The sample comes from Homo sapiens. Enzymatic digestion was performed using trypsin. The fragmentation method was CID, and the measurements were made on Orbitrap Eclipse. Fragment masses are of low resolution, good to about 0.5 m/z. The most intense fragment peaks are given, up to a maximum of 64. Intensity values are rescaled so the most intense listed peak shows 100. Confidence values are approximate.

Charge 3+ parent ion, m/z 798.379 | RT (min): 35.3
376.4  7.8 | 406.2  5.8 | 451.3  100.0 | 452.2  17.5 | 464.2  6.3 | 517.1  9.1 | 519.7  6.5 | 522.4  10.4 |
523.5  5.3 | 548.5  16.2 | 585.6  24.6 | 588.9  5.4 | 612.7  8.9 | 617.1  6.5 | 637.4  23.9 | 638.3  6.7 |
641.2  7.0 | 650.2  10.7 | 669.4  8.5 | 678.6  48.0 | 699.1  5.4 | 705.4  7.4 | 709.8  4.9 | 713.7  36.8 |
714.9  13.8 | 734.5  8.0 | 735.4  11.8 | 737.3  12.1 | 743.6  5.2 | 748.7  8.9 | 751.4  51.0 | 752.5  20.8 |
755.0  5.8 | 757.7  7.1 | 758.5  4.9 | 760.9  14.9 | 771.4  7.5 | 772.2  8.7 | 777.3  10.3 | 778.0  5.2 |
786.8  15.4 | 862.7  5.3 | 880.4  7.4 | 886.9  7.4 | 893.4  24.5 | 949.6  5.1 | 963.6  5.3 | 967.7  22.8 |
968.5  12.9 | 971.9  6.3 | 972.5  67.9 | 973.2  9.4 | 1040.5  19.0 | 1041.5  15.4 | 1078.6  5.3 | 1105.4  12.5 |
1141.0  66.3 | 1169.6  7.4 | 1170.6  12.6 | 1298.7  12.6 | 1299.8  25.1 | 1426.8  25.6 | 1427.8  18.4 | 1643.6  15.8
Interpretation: (tmtpro)-TEDGGEFEEGASENN(deam)AK(tmtpro)
Match probability: 0.90
Also possible: (tmtpro)-TEDGGEFEEGASEN(deam)NAK(tmtpro), probability 0.05
Modified residues: a TMTpro tag on the N-terminus, deamidation on N15 and a TMTpro tag on K17
Formula: C87[13C]14H155N21[15N]4O41
Theoretical neutral mass: 2392.1163 Da
Bonds covered: 12 of 16
Protein match: 17S U2 SnRNP complex component HTATSF1 (HTATSF1, O43719)
Taxon: Homo sapiens
Order taken from the database: E2-E6
Annotation, taking the likeliest candidate:
- 451.3: y_1
- 522.4: y_2
- 637.4: y_3
- 751.4: y_4
- 376.4: y_4++
- 880.4: y_5
- 967.7: y_6
- 548.5: y_8++
- 612.7: y_9++
- 406.2: b_1
- 893.4: b_6
- 1040.5: b_7
- 1169.6: b_8
- 585.6: b_8++
- 1298.7: b_9
- 678.6: b_10++
- 1426.8: b_11
- 713.7: b_11++
- 971.9: b_16++
- 734.5: y_4-NH3
- 949.6: y_6-H2O
- 1078.6: y_8-NH3
- 669.4: b_10-H2O++
- 748.7: b_12-H2O++
- 650.2: b_3 or b_9++
- 452.2: y_1 13C
- 638.3: y_3 13C
- 752.5: y_4 13C
- 968.5: y_6 13C
- 1041.5: b_7 13C
- 1427.8: b_11 13C